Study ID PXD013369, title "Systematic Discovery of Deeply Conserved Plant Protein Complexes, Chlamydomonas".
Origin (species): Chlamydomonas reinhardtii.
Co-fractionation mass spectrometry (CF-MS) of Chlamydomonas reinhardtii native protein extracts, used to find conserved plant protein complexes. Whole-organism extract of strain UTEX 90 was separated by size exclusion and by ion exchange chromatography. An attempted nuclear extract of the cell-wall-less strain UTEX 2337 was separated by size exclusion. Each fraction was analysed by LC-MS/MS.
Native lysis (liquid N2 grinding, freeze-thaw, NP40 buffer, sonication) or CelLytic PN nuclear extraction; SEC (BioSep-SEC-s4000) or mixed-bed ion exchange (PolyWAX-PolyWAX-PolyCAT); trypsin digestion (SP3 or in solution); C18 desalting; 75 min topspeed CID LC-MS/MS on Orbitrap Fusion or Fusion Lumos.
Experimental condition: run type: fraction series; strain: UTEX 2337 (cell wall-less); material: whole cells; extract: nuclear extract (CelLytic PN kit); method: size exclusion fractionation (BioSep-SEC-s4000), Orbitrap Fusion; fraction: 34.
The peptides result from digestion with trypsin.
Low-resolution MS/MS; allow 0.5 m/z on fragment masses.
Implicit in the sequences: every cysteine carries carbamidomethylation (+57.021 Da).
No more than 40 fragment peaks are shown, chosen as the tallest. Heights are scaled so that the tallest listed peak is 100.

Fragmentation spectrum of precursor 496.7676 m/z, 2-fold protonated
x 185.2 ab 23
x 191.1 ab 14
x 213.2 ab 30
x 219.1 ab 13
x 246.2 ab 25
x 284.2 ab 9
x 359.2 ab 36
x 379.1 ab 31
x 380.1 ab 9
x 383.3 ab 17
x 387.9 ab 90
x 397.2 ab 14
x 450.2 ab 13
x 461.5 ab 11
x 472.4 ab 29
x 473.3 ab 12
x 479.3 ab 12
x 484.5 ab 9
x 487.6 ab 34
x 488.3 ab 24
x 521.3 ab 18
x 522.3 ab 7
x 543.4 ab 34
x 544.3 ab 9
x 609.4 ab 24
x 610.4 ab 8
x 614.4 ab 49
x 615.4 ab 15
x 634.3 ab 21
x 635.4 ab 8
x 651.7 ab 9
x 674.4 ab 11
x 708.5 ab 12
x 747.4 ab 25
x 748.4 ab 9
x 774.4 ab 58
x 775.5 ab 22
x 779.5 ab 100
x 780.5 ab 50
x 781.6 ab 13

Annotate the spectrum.
246.2 → y2
359.2 → y3
472.4 → y4
543.4 → y5
614.4 → y6
774.4 → y7
387.9 → y7^2
461.5 → y8^2
219.1 → b2
379.1 → b3
450.2 → b4
521.3 → b5
634.3 → b6
747.4 → b7
191.1 → a2
487.6 → precursor-H2O^2
380.1 → b3 iso1
473.3 → y4 iso1
522.3 → b5 iso1
544.3 → y5 iso1
615.4 → y6 iso1
635.4 → b6 iso1
748.4 → b7 iso1
775.5 → y7 iso1

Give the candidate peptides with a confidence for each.
AFCAALLAR (secure)